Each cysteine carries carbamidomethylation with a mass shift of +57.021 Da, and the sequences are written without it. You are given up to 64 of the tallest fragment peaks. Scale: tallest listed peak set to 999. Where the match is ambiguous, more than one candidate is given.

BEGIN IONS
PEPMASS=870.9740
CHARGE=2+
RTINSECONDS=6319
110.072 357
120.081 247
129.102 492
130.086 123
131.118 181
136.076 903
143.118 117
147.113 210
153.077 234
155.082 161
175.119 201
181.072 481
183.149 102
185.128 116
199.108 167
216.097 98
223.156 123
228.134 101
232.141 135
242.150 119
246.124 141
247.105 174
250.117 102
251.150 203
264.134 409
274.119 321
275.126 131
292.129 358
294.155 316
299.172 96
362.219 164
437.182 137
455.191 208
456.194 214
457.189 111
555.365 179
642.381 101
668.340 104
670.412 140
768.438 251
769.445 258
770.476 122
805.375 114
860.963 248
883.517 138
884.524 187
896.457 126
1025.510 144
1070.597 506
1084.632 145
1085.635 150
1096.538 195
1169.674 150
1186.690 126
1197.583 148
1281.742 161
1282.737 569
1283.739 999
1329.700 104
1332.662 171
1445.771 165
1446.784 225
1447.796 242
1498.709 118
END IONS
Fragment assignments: y1+ at 175.119; y10+ at 1070.597; y11+ at 1169.674; y12+ at 1329.700; b2+ at 185.128
Peptide matches:
#1 LALNCVGGQNALEILR | 90%
Mods: only the fixed ones
Formula: C74H129N23O23S
Precursor error: -1.0 ppm
Intensity explained: 8%
Bond coverage: 5 of 15
Organism: Tenebrio molitor
Order not shown by the fragments: L1-A2, L3-N4, G7-L15

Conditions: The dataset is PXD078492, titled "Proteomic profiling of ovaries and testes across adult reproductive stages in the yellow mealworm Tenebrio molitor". The material is from Tenebrio molitor. The sample: material: ovary; time: 1 days post-eclosion. Digested with trypsin. MS/MS on Q Exactive HF, fragmentation by HCD.